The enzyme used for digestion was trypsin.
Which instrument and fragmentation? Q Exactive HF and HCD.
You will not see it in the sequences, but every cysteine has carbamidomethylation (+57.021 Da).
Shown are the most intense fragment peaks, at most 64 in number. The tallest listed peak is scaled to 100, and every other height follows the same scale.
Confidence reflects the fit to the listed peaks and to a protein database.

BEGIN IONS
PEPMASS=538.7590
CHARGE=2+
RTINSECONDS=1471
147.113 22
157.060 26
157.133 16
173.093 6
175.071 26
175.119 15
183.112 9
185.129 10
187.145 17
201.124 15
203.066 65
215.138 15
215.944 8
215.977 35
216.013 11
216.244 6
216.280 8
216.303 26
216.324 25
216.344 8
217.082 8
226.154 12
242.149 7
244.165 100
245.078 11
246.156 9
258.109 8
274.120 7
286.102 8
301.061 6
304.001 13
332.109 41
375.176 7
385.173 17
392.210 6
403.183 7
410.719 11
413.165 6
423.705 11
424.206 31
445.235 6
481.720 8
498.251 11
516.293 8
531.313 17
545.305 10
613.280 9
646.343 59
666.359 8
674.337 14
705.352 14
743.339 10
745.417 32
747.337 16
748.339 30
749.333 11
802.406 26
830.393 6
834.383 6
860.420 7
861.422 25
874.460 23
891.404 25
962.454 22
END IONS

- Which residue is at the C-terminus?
  Lysine [K].

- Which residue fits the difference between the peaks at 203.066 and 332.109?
  The gap amounts to 129.043; the matching residue is glutamate (E) at residue mass 129.043.

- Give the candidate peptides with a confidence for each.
  SDEVDSTVPK
Probability correct: 99%
Other candidates: none in contention

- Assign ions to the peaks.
  - y2+, 244.165
- b2+, 203.066
- y6+, 646.343
- b3+, 332.109
- y7+, 745.417
- a2+, 175.071
- y8+, 874.460
- y1+, 147.113
- y5+, 531.313
- y2-H2O+, 226.154
- int. VDST, 403.183
- b4-H2O+, 413.165

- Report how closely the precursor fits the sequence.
  The expected m/z is 538.7589, making the error +0.1 ppm.